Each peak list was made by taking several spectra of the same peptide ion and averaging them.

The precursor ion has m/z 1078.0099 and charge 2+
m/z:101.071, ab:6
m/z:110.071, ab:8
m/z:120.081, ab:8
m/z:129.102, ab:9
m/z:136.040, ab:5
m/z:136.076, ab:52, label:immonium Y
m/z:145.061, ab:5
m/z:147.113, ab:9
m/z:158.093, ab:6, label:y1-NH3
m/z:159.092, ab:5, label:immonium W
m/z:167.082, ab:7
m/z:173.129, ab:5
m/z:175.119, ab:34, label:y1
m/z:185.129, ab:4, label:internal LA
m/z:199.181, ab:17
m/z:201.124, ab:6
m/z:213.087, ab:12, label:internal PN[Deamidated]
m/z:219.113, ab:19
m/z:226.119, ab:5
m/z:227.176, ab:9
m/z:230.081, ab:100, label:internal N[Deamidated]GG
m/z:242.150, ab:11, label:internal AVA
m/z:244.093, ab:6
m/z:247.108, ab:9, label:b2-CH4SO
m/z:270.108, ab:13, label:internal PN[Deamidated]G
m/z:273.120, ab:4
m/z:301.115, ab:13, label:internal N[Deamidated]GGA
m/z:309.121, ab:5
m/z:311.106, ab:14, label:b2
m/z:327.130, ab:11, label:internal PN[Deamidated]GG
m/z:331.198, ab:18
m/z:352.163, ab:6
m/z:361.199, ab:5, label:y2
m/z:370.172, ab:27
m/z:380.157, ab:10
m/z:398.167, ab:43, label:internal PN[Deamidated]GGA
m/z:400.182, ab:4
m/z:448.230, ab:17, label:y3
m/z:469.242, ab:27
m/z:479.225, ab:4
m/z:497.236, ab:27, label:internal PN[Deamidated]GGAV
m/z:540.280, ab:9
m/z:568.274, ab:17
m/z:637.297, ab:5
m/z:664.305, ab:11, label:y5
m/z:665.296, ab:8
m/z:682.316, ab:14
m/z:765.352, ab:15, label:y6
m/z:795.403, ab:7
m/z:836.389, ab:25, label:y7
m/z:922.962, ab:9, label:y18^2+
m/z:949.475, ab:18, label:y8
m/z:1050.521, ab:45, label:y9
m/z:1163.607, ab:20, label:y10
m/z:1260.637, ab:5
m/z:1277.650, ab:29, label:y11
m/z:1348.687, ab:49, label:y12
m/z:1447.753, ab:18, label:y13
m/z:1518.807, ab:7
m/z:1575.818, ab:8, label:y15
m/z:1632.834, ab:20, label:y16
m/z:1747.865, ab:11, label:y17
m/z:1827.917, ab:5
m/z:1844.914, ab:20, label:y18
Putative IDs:
#1 YM[Oxidation]PN[Deamidated]GGAVANITLATSESWR: 99%
Bond coverage: 16 of 19
Protein: Single-stranded DNA-binding protein (ssb, P0AGE0)
Residues the ladder does not order: Y1-M2, G6-A7, S16-E17

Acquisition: The sample material stems from Escherichia coli. Fragmented using HCD.